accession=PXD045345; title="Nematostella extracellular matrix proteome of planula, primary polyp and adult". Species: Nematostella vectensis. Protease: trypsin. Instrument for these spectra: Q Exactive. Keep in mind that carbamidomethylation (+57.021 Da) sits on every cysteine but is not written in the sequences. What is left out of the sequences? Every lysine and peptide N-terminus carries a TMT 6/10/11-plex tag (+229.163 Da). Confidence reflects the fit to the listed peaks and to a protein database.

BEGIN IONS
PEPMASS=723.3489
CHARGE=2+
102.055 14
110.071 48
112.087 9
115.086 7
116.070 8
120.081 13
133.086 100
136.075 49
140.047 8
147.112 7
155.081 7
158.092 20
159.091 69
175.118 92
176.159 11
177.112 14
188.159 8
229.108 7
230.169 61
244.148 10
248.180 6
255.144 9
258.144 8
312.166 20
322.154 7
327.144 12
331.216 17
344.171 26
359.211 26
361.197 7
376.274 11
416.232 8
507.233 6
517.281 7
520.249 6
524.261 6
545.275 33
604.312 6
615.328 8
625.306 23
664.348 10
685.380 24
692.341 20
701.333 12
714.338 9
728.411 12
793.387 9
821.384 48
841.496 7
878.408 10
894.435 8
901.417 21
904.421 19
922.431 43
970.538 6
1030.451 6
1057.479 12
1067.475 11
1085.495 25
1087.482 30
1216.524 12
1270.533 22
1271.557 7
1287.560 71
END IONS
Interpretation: EGEFETYWR
How sure: 99%
Mods: only the fixed ones
Matched intensity: 59%
Stretches of unproven order: none
Annotation:
| m/z | ion |
|---|---|
| 175.118 | y1 |
| 361.197 | y2 |
| 524.261 | y3 |
| 625.306 | y4 |
| 901.417 | y6 |
| 1030.451 | y7 |
| 1087.482 | y8 |
| 359.211 | b1 |
| 416.232 | b2 |
| 545.275 | b3 |
| 692.341 | b4 |
| 821.384 | b5 |
| 922.431 | b6 |
| 1085.495 | b7 |
| 158.092 | y1-NH3 |
| 344.171 | y2-NH3 |
| 507.233 | y3-NH3 |
| 904.421 | b6-H2O |
| 1067.475 | b7-H2O |
| 331.216 | a1 |
| 517.281 | a3 |
| 664.348 | a4 |
| 793.387 | a5 |
| 894.435 | a6 |
| 714.338 | parent-H2O²⁺ |
| 102.055 | immonium E |
| 112.087 | immonium R-NH3 |
| 120.081 | immonium F |
| 136.075 | immonium Y |
| 159.091 | immonium W |
| 230.169 | tag ion |